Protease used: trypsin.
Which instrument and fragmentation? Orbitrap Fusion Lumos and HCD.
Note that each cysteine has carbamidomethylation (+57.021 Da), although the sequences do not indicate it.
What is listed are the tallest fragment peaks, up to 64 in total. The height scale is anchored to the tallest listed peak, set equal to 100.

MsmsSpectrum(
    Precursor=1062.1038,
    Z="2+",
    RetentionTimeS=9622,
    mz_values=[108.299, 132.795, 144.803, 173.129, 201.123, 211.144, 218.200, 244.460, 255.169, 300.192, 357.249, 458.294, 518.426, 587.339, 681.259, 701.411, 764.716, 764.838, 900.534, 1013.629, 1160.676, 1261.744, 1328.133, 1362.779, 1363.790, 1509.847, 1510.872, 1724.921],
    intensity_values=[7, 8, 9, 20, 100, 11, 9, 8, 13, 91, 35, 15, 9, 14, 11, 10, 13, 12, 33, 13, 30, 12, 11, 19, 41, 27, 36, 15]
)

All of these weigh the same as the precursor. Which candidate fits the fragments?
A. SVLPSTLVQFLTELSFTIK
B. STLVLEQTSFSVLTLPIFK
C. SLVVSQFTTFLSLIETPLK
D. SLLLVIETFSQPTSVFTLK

Candidate C.

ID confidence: very high, 99%
Peak annotations:
b(2)	201.123
b(3)	300.192
y(3)	357.249
y(8)	900.534
y(10)	1160.676
y(13)	1509.847
a(2)	173.129
y(12)	1362.779
y(15)	1724.921
y(4)	458.294
y(5)	587.339
y(9)	1013.629
y(11)	1261.744
int. PL	211.144